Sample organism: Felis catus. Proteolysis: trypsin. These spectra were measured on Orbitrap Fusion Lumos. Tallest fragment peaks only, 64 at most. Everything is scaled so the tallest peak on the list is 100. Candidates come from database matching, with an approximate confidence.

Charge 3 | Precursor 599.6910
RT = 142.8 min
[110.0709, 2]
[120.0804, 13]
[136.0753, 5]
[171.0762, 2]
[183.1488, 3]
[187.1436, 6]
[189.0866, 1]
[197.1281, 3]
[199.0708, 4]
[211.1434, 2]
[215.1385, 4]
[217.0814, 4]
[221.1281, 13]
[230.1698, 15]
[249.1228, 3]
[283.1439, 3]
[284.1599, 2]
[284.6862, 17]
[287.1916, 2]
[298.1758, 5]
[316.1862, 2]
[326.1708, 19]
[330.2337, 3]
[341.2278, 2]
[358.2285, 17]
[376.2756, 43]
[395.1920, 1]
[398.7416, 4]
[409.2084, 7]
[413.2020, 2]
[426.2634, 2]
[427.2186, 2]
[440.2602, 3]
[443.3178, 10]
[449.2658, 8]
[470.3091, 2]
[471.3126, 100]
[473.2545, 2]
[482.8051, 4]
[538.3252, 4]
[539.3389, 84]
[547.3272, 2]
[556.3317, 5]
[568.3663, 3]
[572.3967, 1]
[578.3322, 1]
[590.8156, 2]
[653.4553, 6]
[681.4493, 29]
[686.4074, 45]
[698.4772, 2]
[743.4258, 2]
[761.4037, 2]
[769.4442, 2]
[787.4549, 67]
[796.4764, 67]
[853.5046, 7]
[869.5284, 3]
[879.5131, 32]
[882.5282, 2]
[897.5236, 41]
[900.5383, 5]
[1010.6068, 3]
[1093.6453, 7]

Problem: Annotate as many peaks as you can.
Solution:
mz,ion
376.28,y1 +K(+229.16)
539.34,y2 +Y
686.41,y3 +F
787.45,y4 +T
900.54,y5 +I
287.19,b1 +(+229.16)-G
358.23,b2 +A
471.31,b3 +L
568.37,b4 +P
681.45,b5 +L
796.48,b6 +D
897.52,b7 +T
1010.61,b8 +I
769.44,y4-H2O
882.53,y5-H2O
879.51,b7-H2O
1093.65,b9-H2O
330.23,a2
443.32,a3
653.46,a5
869.53,a7
183.15,internal LP-CO
187.14,internal TI-CO
189.09,internal DT-CO
197.13,internal TI-H2O
199.07,internal DT-H2O
211.14,internal LP
215.14,internal TI
217.08,internal DT
221.13,internal TF-CO
249.12,internal TF
298.18,internal TIT-H2O
316.19,internal TIT
326.17,internal PLD
427.22,internal PLDT
120.08,imm(F)
136.08,imm(Y)
230.17,tag ion

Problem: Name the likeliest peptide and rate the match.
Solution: (+229.16)-GALPLDTITFYK(+229.16) - very high